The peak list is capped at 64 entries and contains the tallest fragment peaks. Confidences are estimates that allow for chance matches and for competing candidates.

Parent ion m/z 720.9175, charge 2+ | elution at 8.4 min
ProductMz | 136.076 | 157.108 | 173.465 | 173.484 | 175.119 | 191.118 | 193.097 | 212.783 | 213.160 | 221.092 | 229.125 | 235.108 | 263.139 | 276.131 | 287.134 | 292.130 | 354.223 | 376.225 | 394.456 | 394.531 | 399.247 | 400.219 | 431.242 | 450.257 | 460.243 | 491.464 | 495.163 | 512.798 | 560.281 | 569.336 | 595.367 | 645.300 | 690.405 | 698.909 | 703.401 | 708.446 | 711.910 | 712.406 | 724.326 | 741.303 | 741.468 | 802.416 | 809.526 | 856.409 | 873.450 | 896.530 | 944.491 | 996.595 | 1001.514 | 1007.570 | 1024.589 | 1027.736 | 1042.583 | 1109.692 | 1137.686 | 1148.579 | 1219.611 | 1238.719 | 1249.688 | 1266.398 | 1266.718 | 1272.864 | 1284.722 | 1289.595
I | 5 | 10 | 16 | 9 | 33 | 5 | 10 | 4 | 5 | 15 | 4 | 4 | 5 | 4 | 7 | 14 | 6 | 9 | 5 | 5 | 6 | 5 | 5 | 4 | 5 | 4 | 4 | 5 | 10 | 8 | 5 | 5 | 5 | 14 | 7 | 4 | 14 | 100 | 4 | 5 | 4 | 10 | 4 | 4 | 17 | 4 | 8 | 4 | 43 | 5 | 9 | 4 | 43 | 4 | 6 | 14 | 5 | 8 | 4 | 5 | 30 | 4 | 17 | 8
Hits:
1. RK(gg)PVLTSQLER (prob. 0.99)
Theoretical neutral mass: 1439.8209 Da; Mass error: -0.3 ppm; Explained intensity: 50%; Cleavages seen: 8 of 10; Protein match: Aldehyde dehydrogenase family 16 member A1 (Aldh16a1, Q571I9); Organism: Mus musculus
Annotated peaks:
175.119 y1+
1042.583 y9+
1284.722 y10+
399.247 b2+
595.367 b4+
708.446 b5+
896.530 b7+
1024.589 b8+
512.798 b8++
1137.686 b9+
569.336 b9++
1266.718 b10+
157.108 y1-H2O+
287.134 y2-NH3+
400.219 y3-NH3+
1007.570 b8-NH3+
1249.688 b10-NH3+
996.595 a8+
1238.719 a10+
711.910 precursor-H2O++
712.406 precursor-NH3++
213.160 internal VL

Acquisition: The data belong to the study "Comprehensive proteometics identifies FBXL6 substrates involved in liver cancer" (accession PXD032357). The biological source of the sample is Mus musculus. Sample conditions: material: liver tissue; health: hepatocellular carcinoma. The digest was prepared with trypsin. Spectra were recorded on Orbitrap Fusion using HCD fragmentation.